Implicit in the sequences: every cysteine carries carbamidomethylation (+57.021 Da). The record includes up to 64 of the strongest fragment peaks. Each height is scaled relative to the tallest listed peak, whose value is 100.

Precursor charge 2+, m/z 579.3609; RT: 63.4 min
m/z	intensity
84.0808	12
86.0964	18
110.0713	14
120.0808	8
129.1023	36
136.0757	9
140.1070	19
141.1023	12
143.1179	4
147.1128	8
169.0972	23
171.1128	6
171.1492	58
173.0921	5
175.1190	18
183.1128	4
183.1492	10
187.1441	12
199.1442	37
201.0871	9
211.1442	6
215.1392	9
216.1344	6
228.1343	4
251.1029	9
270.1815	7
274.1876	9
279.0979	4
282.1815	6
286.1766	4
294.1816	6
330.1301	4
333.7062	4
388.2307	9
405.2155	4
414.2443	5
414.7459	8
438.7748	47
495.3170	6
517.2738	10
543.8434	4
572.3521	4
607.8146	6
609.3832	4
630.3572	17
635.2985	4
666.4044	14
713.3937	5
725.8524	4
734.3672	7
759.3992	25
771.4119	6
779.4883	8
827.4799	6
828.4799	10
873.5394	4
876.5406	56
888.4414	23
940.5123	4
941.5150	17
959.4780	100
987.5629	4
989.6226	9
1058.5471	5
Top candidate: APLPLGHIK(prop)R
Match confidence: strong, 85%
Also possible: none close
Modifications: propionylation on K9
Theoretical neutral mass: 1156.7081 Da
Precursor error: -0.7 ppm
Explained intensity: 29%
Cleavages seen: 7 of 9
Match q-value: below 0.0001
From protein: Leukotriene A-4 hydrolase (LTA4H, P09960)
Location: 511-520
Species: Homo sapiens
Stretches of unproven order: H7-K9
Peak annotations: 86.0964 (Imm-L/I) | 110.0713 (Imm-H) | 141.1023 (a(2)) | 169.0972 (b(2)) | 175.1190 (y(1)) | 282.1815 (b(3)) | 333.7062 (y(5)++) | 438.7748 (y(7)++) | 495.3170 (y(8)++) | 543.8434 (y(9)++) | 609.3832 (y(4)) | 666.4044 (y(5)) | 779.4883 (y(6)) | 876.5406 (y(7)) | 989.6226 (y(8))

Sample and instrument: Species in the dataset: Escherichia coli and Homo sapiens. Experimental condition: strain: A549; material: cells; treatment: no fixation; dose: 1 mM labeling reagent; time: 30 min labeling; medium: Ham's F-12K with 10% FBS. Digestion protease: trypsin. MS/MS on Orbitrap Eclipse, fragmentation by HCD.